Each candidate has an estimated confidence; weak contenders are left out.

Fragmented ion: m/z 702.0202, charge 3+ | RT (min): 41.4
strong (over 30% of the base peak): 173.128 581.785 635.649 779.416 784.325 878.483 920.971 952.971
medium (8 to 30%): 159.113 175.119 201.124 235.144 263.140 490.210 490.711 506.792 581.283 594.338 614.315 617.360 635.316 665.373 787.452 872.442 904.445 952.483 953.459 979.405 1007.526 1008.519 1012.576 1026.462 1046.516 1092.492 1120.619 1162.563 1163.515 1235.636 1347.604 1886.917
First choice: SLPSM(+15.99)LSHDLEVNAQYKR
ID confidence: 99%
Modified residues: oxidation on M5
Elemental formula: C90H146N26O30S
Calculated mass: 2103.0419 Da
Error: -1.5 ppm
Share of listed intensity explained: 32%
Backbone bonds with an ion: 9 of 17
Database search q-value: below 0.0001
From protein: Rieske domain-containing protein (SMACR_07575, A0A8S8ZZE5)
Protein positions: 522-539
Organism: Sordaria macrospora
Fragment ions: 173.128 a2, 175.119 y1, 201.124 b2, 594.338 y4, 635.316 y16^3, 665.373 y5, 779.416 y6, 878.483 y7, 1007.526 y8, 1120.619 y9, 1235.636 y10, 1886.917 y16-NH3

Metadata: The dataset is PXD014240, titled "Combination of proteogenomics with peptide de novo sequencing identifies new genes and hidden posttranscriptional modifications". Species of origin: Sordaria macrospora. Sample conditions: strain: R19027 (wild type); genotype: wild type; genome: PRJNA391581; material: mycelium; time: 7 days; medium: BMM liquid medium; method: trypsin digestion, pH 8. Protease used: trypsin.